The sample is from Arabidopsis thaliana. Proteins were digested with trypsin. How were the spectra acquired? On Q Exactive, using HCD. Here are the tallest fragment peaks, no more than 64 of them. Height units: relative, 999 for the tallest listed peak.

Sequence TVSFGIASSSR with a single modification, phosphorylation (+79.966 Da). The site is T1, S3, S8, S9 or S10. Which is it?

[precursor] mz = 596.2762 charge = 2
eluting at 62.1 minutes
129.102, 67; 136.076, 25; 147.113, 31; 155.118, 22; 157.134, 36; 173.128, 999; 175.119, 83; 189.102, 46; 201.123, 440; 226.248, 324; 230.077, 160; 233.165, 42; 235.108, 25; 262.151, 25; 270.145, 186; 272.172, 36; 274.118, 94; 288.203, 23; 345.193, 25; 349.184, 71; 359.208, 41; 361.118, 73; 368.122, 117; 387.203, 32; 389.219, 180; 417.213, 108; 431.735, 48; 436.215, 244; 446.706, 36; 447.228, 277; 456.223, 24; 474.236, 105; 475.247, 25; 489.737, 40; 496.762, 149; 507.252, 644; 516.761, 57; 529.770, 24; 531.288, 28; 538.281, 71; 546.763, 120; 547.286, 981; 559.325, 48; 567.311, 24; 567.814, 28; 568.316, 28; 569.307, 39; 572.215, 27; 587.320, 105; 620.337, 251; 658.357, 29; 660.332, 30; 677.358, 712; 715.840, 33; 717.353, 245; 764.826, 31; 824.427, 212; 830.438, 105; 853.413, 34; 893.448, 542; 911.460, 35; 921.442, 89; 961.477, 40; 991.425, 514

Ion evidence (b2 at 201.123 and y9 at 991.425) fits S3, not T1. The evidence from y5 at 507.252, y6 at 620.337 and y7 at 677.358 fits S3 and not S8. y5 at 507.252, y6 at 620.337 and y7 at 677.358 can be matched with the modification on S3, but not with it on S9. Answer: S3 (TVS[Phospho]FGIASSSR).

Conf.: 0.99
Fragment assignments: a2 (173.128) | parent-H3PO4++ (547.286) | y7 (677.358) | y5 (507.252) | y9-H3PO4 (893.448) | y9 (991.425) | b2 (201.123) | y9-H3PO4++ (447.228) | y6 (620.337) | y4 (436.215) | y8 (824.427) | b3-H3PO4 (270.145) | int(FGIA) (389.219) | y10-H3PO4++ (496.762) | b3 (368.122) | b4-H3PO4 (417.213) | b5-H3PO4 (474.236) | b6-H3PO4 (587.320) | y1 (175.119) | y3 (349.184) | y7-NH3 (660.332) | b7-H3PO4 (658.357) | b5 (572.215) | y2 (262.151)